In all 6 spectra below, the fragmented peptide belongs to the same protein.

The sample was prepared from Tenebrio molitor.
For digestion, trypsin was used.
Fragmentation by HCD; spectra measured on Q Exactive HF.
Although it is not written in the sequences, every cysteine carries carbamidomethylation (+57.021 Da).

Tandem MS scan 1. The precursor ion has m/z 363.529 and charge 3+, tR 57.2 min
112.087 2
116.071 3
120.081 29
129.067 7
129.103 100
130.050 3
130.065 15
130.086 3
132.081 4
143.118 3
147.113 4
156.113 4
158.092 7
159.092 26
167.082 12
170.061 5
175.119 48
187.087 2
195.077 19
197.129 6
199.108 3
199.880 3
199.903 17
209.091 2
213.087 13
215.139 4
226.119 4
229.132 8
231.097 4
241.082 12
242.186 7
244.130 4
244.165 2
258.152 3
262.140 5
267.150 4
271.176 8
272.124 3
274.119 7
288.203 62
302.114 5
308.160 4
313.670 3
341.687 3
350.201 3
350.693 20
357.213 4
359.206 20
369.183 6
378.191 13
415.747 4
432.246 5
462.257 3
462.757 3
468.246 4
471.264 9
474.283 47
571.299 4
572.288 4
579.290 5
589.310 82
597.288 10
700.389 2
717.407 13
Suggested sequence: EELKDWIR, 99%
Fragment annotation: 112.09 [imm R-17]; 158.09 [y1-17]; 159.09 [imm W]; 175.12 [y1]; 229.13 [y3-17^2]; 231.10 [a2]; 241.08 [b2-18]; 242.19 [int. LK]; 244.13 [int. KD]; 271.18 [y2-17]; 274.12 [int. DW-28]; 288.20 [y2]; 302.11 [int. DW]; 350.20 [y5-18^2]; 350.69 [y5-17^2]; 357.21 [int. LKD]; 359.21 [y5^2]; 415.75 [y6^2]; 471.26 [y7-18^2]; 474.28 [y3]; 571.30 [y4-18]; 572.29 [y4-17]; 589.31 [y4]; 597.29 [b5-18]; 717.41 [y5]

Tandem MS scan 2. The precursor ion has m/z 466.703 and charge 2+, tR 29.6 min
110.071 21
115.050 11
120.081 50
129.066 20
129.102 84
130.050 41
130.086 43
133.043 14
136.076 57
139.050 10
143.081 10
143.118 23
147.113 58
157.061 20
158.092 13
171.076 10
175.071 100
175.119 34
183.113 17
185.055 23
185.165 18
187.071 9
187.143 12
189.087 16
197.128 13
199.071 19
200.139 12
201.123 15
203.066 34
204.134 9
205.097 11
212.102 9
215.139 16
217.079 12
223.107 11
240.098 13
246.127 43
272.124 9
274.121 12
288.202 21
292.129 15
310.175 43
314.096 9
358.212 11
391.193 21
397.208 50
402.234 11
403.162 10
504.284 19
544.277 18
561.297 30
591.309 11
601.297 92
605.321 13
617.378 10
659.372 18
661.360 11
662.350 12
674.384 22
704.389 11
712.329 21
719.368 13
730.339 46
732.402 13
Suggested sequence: DSEGFSYK, 99%
Fragment annotation: 120.08 [imm F]; 129.10 [y1-18]; 130.09 [y1-17]; 136.08 [imm Y]; 147.11 [y1]; 175.07 [a2]; 185.06 [b2-18]; 187.07 [int. EG]; 203.07 [b2]; 205.10 [int. GF]; 274.12 [int. GFS-18]; 292.13 [int. GFS]; 310.18 [y2]; 314.10 [b3-18]; 397.21 [y3]; 544.28 [y4]; 601.30 [y5]; 712.33 [y6-18]; 730.34 [y6]

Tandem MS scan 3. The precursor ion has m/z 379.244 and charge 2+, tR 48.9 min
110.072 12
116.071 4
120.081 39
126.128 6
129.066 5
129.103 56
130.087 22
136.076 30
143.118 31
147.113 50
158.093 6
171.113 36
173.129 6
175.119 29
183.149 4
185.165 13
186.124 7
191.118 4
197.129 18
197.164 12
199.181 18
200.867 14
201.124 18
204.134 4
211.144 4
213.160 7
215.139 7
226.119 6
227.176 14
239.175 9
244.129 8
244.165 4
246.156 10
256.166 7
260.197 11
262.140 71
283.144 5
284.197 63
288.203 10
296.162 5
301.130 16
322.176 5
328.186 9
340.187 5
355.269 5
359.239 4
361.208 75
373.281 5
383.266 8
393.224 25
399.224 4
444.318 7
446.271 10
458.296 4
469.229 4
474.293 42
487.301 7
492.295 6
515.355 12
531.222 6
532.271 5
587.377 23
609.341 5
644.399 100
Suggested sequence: LGLIVDK, 99%
Fragment annotation: 129.10 [y1-18]; 130.09 [y1-17]; 143.12 [a2]; 147.11 [y1]; 171.11 [b2]; 185.17 [int. IV-28]; 199.18 [int. LI-28]; 213.16 [int. IV]; 227.18 [int. LI]; 244.13 [y2-18]; 262.14 [y2]; 284.20 [b3]; 328.19 [int. IVD]; 361.21 [y3]; 383.27 [int. GLIV]; 474.29 [y4]; 587.38 [y5]; 644.40 [y6]

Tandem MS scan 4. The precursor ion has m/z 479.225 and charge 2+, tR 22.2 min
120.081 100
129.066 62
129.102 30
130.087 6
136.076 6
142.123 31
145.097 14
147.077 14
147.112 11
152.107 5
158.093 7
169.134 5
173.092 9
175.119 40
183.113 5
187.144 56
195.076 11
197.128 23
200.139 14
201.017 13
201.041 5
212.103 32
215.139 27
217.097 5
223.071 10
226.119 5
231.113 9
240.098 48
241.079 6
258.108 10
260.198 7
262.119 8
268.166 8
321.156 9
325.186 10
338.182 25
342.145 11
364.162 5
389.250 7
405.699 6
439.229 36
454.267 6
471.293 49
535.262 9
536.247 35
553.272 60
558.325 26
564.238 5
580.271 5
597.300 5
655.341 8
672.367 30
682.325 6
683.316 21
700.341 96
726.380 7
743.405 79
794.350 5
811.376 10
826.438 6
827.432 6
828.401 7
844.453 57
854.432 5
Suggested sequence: EQFNTYR, 99%
Fragment annotation: 120.08 [imm F]; 136.08 [imm Y]; 158.09 [y1-17]; 175.12 [y1]; 240.10 [b2-18]; 241.08 [b2-17]; 258.11 [b2]; 262.12 [int. FN]; 321.16 [y2-17]; 338.18 [y2]; 405.70 [y6-18^2]; 439.23 [y3]; 535.26 [y4-18]; 536.25 [y4-17]; 553.27 [y4]; 682.33 [y5-18]; 683.32 [y5-17]; 700.34 [y5]; 811.38 [y6-17]; 828.40 [y6]

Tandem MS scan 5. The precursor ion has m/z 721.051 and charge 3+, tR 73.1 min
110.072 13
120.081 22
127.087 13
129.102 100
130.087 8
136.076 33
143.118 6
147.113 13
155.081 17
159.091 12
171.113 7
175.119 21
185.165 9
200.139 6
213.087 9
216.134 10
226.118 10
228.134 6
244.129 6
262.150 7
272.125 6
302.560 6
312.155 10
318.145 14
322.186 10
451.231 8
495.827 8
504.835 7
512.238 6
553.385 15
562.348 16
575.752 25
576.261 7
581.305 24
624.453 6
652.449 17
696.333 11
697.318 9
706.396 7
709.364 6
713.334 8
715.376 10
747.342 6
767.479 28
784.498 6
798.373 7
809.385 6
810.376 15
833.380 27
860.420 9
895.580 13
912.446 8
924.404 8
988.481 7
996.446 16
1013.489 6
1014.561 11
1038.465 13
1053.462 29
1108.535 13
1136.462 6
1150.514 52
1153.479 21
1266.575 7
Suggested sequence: RLGLIVDKIDNNNDGYVSR, 99%
Fragment annotation: 127.09 [b2-17^2]; 136.08 [imm Y]; 175.12 [y1]; 262.15 [y2]; 495.83 [b9-18^2]; 504.84 [b9^2]; 553.39 [b5]; 562.35 [b10^2]; 581.31 [y5]; 624.45 [a6]; 652.45 [b6]; 696.33 [y6]; 715.38 [prec-17^3]; 767.48 [b7]; 810.38 [y7]; 895.58 [b8]; 1038.47 [y9]; 1136.46 [y10-17]; 1153.48 [y10]; 1266.58 [y11]

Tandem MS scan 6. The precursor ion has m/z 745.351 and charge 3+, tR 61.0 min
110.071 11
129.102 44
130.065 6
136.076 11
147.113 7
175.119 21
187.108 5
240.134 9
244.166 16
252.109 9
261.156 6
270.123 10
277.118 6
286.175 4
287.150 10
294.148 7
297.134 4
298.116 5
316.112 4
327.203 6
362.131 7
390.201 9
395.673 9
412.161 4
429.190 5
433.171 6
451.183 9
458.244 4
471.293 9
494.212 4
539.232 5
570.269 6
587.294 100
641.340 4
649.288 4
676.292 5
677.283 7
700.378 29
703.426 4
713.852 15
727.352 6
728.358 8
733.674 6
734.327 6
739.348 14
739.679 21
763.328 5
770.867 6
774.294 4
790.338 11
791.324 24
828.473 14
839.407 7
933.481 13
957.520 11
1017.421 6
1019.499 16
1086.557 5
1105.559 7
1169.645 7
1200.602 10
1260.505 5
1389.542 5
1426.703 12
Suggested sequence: QWNQHNPENEEKIPWER, 99%
Fragment annotation: 110.07 [imm H]; 175.12 [y1]; 252.11 [int. HN]; 287.15 [a2]; 294.15 [y4^2]; 297.13 [b2-18]; 298.12 [b2-17]; 395.67 [b6-18^2]; 412.16 [b3-17]; 429.19 [b3]; 494.21 [int. NQHN]; 539.23 [b4-18]; 570.27 [y4-17]; 587.29 [y4]; 676.29 [b5-18]; 677.28 [b5-17]; 700.38 [y5]; 713.85 [y11^2]; 739.35 [prec-18^3]; 739.68 [prec-17^3]; 770.87 [y12^2]; 790.34 [b6-18]; 791.32 [b6-17]; 828.47 [y6]; 839.41 [y13^2]; 957.52 [y7]; 1017.42 [b8-17]; 1086.56 [y8]; 1200.60 [y9]; 1260.51 [b10-17]; 1389.54 [b11-17]; 1426.70 [y11]

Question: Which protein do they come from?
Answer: Reticulocalbin-3 (GEV33_013324, A0A8J6L2S1).

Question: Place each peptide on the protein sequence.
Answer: RLGLIVDKIDNNNDGYVSR (146-164), LGLIVDK (147-153), EELKDWIR (165-172), QWNQHNPENEEKIPWER (186-202), DSEGFSYK (222-229), EQFNTYR (314-320).

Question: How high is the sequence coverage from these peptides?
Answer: They account for 59 of the protein's 394 residues (15%).